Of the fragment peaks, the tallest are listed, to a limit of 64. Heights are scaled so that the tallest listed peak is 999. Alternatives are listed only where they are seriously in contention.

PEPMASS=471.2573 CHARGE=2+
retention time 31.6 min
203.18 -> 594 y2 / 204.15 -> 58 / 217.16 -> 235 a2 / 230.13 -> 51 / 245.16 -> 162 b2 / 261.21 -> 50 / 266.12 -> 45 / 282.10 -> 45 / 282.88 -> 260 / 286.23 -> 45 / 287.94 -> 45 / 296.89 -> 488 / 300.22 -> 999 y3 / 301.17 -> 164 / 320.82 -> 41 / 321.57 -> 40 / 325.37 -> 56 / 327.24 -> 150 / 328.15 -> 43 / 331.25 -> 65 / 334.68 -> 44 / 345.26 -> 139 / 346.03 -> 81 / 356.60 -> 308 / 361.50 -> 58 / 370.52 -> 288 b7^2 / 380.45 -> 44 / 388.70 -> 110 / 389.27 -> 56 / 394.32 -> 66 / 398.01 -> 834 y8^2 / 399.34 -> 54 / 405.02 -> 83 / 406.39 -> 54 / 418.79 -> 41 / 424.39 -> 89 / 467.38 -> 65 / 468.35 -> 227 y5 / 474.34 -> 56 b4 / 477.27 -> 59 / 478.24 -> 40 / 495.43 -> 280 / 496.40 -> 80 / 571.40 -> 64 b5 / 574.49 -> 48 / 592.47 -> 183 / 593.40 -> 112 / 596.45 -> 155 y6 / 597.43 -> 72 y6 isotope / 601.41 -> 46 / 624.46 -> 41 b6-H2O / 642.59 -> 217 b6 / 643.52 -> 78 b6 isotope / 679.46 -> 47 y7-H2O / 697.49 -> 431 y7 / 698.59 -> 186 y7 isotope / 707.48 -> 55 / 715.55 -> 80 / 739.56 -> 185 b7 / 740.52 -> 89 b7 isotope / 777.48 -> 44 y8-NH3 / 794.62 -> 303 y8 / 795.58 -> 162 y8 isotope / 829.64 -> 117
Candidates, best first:
  FPTKPAPPS (prob. 0.99)
Modifications: none
Monoisotopic mass: 940.5018 Da
Error: -1.9 ppm
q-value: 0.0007
Protein match: RGG repeats nuclear RNA binding protein C (RGGC, Q9LVT8)
Taxon: Arabidopsis thaliana
Neutral mass: 940.500 Da
Cleavage: one end was not made by the enzyme
Stretches of unproven order: P8-S9

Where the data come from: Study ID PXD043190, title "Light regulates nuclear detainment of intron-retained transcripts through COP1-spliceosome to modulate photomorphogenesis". The biological material was derived from Arabidopsis thaliana. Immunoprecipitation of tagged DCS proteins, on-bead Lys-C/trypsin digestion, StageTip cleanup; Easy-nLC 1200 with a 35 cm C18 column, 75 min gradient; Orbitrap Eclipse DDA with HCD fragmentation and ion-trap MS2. Sample details: genotype: DCS4 overexpression (Flag tag); treatment: immunoprecipitation bait DCS4 (Flag tag). For digestion, trypsin was used. Fragmentation method: HCD. Fragment m/z values are accurate only to about 0.5.